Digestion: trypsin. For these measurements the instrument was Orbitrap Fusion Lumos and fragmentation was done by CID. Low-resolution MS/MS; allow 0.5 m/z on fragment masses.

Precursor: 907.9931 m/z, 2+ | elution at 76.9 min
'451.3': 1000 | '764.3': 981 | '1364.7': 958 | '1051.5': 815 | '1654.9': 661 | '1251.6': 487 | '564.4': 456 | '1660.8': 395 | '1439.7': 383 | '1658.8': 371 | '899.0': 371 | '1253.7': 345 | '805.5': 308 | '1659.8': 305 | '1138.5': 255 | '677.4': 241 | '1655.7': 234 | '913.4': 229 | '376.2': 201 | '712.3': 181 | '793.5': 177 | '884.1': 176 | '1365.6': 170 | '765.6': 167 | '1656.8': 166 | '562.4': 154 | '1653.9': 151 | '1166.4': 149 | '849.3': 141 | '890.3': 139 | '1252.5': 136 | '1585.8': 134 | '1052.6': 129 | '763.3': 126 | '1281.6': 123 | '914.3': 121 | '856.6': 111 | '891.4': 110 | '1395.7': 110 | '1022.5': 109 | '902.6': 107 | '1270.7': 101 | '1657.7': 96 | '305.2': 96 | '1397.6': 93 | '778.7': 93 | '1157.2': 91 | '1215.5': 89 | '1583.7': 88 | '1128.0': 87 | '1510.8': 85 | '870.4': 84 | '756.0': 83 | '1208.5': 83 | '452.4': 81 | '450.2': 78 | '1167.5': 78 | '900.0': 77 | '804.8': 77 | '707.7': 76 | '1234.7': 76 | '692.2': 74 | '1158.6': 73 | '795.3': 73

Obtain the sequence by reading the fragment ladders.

Precursor: m/z 907.9931; charge: 2+; neutral mass: 1813.972 Da.

The y series is read from the C-terminus and starts from water plus a proton (19.018):
y1 451.3: +432.3 = K(+304.21)
y2 564.4: +113.1 = L/I
y3 677.4: +113.0 = L/I
y4 805.5: +128.1 = Q
y5 902.6: +97.1 = P
y6 1051.5: +148.9 = C(+45.99)
y8 1253.7: +202.2 = a mass that would fit A + M, or D + S, or T + T
y9 1439.7: +186.0 = W
Whole peptide (MH+) minus the last y ion: 375.3 = A with the terminal +304.21

The b ions, taken from the N-terminus, build up from a proton (1.007):
b1 376.2: +375.2 = A with the terminal +304.21
b2 562.4: +186.2 = W
b4 764.3: +201.9 = a mass that would fit A + M, or D + S, or T + T
b5 913.4: +149.1 = C(+45.99)
b7 1138.5: +225.1 = a mass that would fit P + Q
b8 1251.6: +113.1 = L/I
b9 1364.7: +113.1 = L/I
From the last b ion to the whole peptide (MH+, less water): 432.3 = K(+304.21)

Together the steps give (+304.21)-AW[201.9 Da]C(+45.99)PQLLK(+304.21), with each open stretch written as its mass. Any L could be I.

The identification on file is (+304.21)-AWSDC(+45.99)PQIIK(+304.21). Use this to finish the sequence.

201.9 Da is SD, whose residues add up to 202.059.
Total: 1813.972 Da calculated, 1813.972 Da from the precursor.

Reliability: 99%
Interpreted peaks: 376.2 is b1, 451.3 is y1, 452.4 is y1 isotope, 562.4 is b2, 564.4 is y2, 677.4 is y3, 764.3 is b4, 805.5 is y4, 899.0 is prec-H2O++, 902.6 is y5, 913.4 is b5, 914.3 is b5 isotope, 1051.5 is y6, 1052.6 is y6 isotope, 1138.5 is b7, 1234.7 is b8-NH3, 1251.6 is b8, 1252.5 is b8 isotope, 1253.7 is y8, 1364.7 is b9, 1365.6 is b9 isotope, 1439.7 is y9